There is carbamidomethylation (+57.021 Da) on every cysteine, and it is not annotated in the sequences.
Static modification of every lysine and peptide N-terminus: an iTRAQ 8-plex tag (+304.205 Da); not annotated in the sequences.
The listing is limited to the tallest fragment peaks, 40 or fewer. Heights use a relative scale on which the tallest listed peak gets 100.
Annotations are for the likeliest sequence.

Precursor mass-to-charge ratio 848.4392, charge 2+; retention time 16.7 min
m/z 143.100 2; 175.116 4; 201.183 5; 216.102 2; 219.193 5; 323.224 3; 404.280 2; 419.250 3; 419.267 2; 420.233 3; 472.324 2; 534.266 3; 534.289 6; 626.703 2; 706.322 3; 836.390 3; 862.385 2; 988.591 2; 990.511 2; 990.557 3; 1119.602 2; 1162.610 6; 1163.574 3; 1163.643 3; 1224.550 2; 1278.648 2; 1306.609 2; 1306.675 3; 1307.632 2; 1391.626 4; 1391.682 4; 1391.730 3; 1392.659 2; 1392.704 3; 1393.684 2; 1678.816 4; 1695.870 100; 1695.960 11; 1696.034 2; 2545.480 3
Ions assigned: 1695.870 p+; 1162.610 y11+; 534.289 b2+; 175.116 y1+; 1391.626 b11-NH3+; 419.250 b1+; 990.557 y9+; 706.322 b4+; 1224.550 b9+; 472.324 y4+; 862.385 b6-H2O+
Putative peptide: NDGDSSMNVIAIR
Assignment confidence: 90%
Modifications: only the fixed ones; Calculated monoisotopic mass: 1694.8564 Da; Precursor error: +4.4 ppm; Share of listed intensity explained: 61%; Backbone bonds with an ion: 5 of 12; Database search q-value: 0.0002; Precursor neutral mass: 1694.864 Da

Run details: Sample from Arachis hypogaea. Recorded for this sample: run type: fraction series; material: shell; extract: high-pH reversed-phase peptide fraction; itraq channels: mixed treatment conditions. Proteolysis: trypsin. Spectra were acquired on TripleTOF 5600.